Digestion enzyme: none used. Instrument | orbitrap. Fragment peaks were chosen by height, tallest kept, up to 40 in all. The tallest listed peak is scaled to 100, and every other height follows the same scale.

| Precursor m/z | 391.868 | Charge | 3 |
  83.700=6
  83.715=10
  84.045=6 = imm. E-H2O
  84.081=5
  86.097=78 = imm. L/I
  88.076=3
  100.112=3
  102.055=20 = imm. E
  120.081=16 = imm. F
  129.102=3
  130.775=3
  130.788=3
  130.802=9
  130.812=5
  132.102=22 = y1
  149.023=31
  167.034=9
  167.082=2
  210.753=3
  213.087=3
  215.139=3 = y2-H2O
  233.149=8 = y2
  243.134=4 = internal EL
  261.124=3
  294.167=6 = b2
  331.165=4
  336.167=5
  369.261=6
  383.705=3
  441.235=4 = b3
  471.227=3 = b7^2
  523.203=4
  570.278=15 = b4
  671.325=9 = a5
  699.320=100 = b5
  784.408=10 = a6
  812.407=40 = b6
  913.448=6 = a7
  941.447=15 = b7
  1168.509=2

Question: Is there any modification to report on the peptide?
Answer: Modifications to report: none.

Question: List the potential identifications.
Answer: RHFEELETI
Match probability: 0.99

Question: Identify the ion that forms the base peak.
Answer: The peak at m/z 699.320 is the ion b5, which here means the first 5 residues (RHFEE), charge 1+.